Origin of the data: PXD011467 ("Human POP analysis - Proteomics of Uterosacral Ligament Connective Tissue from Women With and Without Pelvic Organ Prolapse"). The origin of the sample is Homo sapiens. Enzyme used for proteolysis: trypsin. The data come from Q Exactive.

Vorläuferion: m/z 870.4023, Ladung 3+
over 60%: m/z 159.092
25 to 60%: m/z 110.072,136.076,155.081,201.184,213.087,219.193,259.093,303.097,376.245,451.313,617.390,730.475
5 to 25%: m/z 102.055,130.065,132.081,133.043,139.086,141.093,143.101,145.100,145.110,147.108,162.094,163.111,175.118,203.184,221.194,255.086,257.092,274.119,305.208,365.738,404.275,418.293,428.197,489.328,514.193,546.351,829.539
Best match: (+304.21)-ALGALVDSC(+57.02)APGLC(+57.02)PDWDSWD - moderate, 80%
Peaks accounted for:
m/z 133.043: imm C(cam)
m/z 159.092: imm W
m/z 305.208: whole tag
m/z 376.245: b1
m/z 489.328: b2
m/z 514.193: int. PDWD
m/z 546.351: b3
m/z 617.390: b4
m/z 730.475: b5
m/z 829.539: b6